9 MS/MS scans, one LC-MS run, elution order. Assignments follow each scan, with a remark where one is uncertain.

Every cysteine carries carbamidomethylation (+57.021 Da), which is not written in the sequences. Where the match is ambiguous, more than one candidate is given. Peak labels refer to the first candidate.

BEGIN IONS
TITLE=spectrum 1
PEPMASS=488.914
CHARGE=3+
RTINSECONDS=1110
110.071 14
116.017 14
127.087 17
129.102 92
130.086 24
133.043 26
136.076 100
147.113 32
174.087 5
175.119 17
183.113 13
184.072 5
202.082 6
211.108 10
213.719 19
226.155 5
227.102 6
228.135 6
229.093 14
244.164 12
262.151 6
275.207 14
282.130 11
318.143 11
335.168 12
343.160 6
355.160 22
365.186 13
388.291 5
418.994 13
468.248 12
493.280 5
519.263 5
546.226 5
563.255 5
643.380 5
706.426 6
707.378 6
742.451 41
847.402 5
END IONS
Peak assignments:
147.113,y1
275.207,y2
388.291,y3
742.451,y6
335.168,b2
563.255,b4
282.130,b4^2
129.102,y1-H2O
130.086,y1-NH3
318.143,b2-NH3
546.226,b4-NH3
227.102,internal PE
229.093,internal NN
355.160,internal PEQ
133.043,imm. C(cam)
136.076,imm. Y
Top candidate: (+43.01)-YKNNCPEQLKK, 50%; or YK(+43.01)NNCPEQLKK, 35%; or another sequence or form, 15%
Localization is not certain.

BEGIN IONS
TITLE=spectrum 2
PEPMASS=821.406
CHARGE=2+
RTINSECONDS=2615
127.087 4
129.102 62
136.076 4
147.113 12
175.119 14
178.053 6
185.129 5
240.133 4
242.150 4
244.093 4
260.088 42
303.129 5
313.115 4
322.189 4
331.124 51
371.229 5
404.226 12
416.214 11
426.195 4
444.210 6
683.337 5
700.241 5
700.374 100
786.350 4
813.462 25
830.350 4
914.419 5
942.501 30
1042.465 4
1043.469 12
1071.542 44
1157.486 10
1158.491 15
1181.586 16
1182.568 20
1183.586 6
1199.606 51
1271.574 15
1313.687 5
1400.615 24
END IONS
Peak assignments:
175.119,y1
1271.574,y11
371.229,b3
240.133,b2-H2O
Top candidate: KEIDTDGRSFGFNR, 35%; or IKELDEQYGNEFR selected as M+1, 15%; or another sequence or form, 50%
The evidence is split between these peptides.

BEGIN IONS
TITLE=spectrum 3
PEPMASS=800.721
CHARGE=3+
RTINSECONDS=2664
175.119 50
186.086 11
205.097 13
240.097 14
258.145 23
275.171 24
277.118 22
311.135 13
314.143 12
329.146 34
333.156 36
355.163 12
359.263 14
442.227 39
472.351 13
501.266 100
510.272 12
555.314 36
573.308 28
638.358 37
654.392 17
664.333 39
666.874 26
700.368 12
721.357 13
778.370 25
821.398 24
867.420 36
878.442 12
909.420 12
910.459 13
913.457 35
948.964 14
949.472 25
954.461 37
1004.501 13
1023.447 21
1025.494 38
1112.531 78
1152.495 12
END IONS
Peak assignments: -
Top candidate: unassigned

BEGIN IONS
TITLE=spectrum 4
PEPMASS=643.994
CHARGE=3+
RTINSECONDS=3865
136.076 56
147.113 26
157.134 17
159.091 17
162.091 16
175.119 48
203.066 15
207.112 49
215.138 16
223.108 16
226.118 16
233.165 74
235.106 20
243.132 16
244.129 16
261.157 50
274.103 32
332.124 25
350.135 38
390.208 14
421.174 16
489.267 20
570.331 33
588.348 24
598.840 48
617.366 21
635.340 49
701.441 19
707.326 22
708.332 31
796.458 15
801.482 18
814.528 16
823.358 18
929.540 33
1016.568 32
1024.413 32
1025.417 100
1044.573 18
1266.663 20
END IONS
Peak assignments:
147.113,y1
261.157,y2
489.267,y4
617.366,y5
801.482,y7
929.540,y8
1016.568,y9
1266.663,y11
235.106,b2
350.135,b3
421.174,b4
244.129,y2-NH3
332.124,b3-H2O
207.112,a2
274.103,internal SDA
136.076,imm. Y
Top candidate: FSDAIESYSQALKLDNK selected as M+1, 99%
Modified residues: none; Monoisotopic mass: 1927.9527 Da; Matched intensity: 41%; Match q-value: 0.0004; Stretches of unproven order: F1-S2, I5-E6, S7-Y8, A11-L12, L14-D15

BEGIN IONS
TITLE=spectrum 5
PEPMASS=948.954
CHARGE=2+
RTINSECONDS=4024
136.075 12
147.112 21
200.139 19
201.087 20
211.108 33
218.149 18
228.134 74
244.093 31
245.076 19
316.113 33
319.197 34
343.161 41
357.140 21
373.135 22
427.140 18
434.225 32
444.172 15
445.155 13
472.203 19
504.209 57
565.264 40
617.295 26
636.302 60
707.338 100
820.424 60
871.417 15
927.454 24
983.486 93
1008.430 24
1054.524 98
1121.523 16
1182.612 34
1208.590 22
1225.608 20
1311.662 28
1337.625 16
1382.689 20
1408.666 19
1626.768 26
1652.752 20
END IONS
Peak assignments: -
Top candidate: unidentified

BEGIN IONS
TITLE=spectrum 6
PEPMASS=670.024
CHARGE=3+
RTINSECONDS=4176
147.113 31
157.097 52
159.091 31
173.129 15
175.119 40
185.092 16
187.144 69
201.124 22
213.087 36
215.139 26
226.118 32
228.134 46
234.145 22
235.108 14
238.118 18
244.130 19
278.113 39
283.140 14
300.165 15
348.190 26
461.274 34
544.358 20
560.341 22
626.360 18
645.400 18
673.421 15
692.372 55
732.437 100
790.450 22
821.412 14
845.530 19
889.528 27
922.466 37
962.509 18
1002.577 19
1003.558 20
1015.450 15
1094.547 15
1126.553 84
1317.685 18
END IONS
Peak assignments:
147.113,y1
234.145,y2
348.190,y3
461.274,y4
560.341,y5
673.421,y6
157.097,b2
228.134,b3
159.091,imm. W
Top candidate: GVAAFDKWQAEELVLNSK selected as M+3, 90%
Modified residues: none; Monoisotopic mass: 2004.0316 Da; Matched intensity: 24%; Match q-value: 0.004; Stretches of unproven order: G1-V2, A4-E12

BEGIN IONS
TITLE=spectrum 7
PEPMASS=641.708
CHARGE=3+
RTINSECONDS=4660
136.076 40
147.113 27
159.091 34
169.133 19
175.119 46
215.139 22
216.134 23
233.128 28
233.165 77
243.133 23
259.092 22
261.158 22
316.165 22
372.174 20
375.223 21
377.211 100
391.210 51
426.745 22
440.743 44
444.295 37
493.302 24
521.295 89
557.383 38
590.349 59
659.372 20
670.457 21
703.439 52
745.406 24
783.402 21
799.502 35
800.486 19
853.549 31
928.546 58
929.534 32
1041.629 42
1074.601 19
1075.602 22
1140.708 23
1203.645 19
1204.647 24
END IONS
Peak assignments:
175.119,y1
444.295,y4
557.383,y5
670.457,y6
799.502,y7
928.546,y8
1041.629,y9
1140.708,y10
521.295,b4
391.210,b6^2
440.743,b7^2
493.302,a4
372.174,internal IEE
136.076,imm. Y
Top candidate: IRNHPYVIEEILGLVR selected as M+2, 99%
Modified residues: none; Monoisotopic mass: 1920.0945 Da; Matched intensity: 42%; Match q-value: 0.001; Stretches of unproven order: I1-H4, P5-Y6, G13-V15

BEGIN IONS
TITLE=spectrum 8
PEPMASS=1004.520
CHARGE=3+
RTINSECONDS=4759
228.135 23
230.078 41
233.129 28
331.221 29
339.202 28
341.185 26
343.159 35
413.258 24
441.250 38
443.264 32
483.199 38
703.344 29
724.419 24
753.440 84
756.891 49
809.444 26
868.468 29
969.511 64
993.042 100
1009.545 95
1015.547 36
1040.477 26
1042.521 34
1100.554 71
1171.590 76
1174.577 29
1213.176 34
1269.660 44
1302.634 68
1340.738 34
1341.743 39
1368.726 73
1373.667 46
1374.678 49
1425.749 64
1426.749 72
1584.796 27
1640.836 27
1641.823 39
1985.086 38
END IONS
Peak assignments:
1985.086,y19
993.042,y19^2
1213.176,y23^2
230.078,b2
343.159,b3
1302.634,b12-H2O
Top candidate: NDLEN(+0.98)PPFVPPVILGQSLSDKTLCASAK, 40%; or NDLENPPFVPPVILGQSLSDKTLCASAK selected as M+1, 20%; or another sequence or form, 40%
A deamidated peptide is hard to tell from a heavier isotope of the unmodified one.

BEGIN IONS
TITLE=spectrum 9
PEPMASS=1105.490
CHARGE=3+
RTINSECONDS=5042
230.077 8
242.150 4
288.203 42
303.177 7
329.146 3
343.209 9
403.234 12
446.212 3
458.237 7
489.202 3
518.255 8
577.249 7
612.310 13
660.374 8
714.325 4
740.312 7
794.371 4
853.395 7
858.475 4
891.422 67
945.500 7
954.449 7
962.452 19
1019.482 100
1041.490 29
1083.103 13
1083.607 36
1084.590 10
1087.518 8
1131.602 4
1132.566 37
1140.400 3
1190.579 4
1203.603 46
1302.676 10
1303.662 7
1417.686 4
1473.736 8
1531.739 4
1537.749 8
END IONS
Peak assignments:
288.203,y2
403.234,y3
518.255,y4
794.371,y6
891.422,y7
446.212,y7^2
962.452,y8
1019.482,y9
1132.566,y10
1203.603,y11
1302.676,y12
1417.686,y13
1531.739,y14
577.249,b6-H2O
740.312,b7-H2O
853.395,b8-H2O
954.449,b9-H2O
230.077,internal ND
242.150,internal AIG
329.146,internal NDV
489.202,internal PFED
Top candidate: FGTSMAYLTDM(+15.99)NNDGFNDVAIGAPFEDDLR selected as M+2, 85%; or another sequence or form, 15%
Modified residues: oxidation on M11; Monoisotopic mass: 3311.4387 Da; Matched intensity: 69%; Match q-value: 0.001; Stretches of unproven order: F1-F16, F25-E26, L29-R30

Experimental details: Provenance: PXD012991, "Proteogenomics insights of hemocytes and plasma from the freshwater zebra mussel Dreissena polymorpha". The sample was taken from Dreissena polymorpha. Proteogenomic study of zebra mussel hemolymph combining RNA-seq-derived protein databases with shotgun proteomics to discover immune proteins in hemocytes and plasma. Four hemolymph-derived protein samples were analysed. The protease used was trypsin. What were the spectra measured on? Q Exactive.